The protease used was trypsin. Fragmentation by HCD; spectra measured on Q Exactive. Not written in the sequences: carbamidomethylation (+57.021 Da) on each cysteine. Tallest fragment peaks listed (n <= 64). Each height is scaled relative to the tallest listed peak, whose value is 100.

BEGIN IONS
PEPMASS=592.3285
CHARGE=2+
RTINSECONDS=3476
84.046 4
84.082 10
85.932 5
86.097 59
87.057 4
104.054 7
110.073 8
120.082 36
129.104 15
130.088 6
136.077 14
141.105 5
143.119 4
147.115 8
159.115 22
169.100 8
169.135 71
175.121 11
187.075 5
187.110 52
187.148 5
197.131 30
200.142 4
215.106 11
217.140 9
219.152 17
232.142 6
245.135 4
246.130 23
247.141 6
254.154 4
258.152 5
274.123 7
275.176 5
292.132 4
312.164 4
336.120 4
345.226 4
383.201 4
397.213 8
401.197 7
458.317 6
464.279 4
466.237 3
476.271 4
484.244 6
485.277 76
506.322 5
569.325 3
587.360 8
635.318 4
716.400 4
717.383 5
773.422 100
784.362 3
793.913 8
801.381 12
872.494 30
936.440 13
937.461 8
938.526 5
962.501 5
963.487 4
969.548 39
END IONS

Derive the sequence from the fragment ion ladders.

Neutral mass 1182.642 Da (precursor m/z 592.3285, 2+).

y series from the C-terminal end, starting value H2O + H+ (19.018):
y1 175.121: +156.103 = R
y2 232.142: +57.021 = G
y3 345.226: +113.084 = L/I
y4 458.317: +113.091 = L/I
y5 587.360: +129.043 = E
y6 716.400: +129.040 = E
y7 773.422: +57.022 = G
y8 872.494: +99.072 = V
y9 969.548: +97.054 = P
From: last y ion; to: whole peptide (MH+); difference: 214.10 = a gap that fits D + V (order open)

b ladder from the N-terminus, baseline proton = 1.007:
b2 215.106: +214.099 = a gap that fits D + V (order open)
b3 312.164: +97.058 = P

That gives <gap 214.099>PVGEELLGR; these steps do not settle the rest. Leu and Ile weigh the same, so both are written L.

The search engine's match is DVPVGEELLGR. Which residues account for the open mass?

The gap of 214.099 is DV, calculated 214.095.
Whole peptide: calculated 1182.624 Da, measured 1182.642.

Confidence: 99%
Assigned peaks: {"y7": 773.422, "y9(2+)": 485.277, "internal VP-28": 169.135, "immonium L/I": 86.097, "a2": 187.110, "y9": 969.548, "y8": 872.494, "internal VP": 197.131, "b2": 215.106, "y1": 175.121, "y5": 587.360, "y4": 458.317, "y2": 232.142, "internal GE": 187.075, "internal PVG": 254.154, "y3": 345.226, "b3": 312.164, "y6": 716.400, "y9-18(2+)": 476.271, "immonium E-18": 84.046}